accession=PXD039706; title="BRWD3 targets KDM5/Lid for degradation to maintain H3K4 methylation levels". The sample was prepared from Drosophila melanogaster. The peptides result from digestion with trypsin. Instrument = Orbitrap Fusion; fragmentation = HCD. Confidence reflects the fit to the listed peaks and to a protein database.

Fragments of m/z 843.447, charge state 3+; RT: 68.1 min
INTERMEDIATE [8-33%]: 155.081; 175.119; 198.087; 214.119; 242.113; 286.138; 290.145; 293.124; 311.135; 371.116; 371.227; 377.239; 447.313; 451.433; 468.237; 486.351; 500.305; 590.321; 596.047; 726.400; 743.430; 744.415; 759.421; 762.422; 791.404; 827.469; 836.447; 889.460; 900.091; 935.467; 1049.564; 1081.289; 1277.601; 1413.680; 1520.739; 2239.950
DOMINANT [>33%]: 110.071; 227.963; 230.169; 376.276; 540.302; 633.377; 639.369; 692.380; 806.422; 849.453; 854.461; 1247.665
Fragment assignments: 376.276 y1 +K(tmt), 447.313 y2 +A, 633.377 y4 +GE, 762.422 y5 +E, 849.453 y6 +S, 1049.564 y8 +SL, 1247.665 y10 +PT, 377.239 b1 +(tmt)-F, 540.302 b2 +Y, 639.369 b3 +V, 726.400 b4 +S, 854.461 b5 +Q, 744.415 y5-H2O, 836.447 b5-H2O, 155.081 internal PG, 242.113 internal PGS, 286.138 internal PTS, 230.169 cleaved tag
Peptide call: (tmt)-FYVSQPGSSVPTSLSEGEAK(tmt)
Chance of being right: 99%
Molecular formula: C107[13C]8H180N24[15N]2O37 | Theoretical neutral mass: 2527.3212 Da | Matched intensity: 53% | Cleavages seen: 12 of 19 | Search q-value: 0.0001 | Taxon: Drosophila melanogaster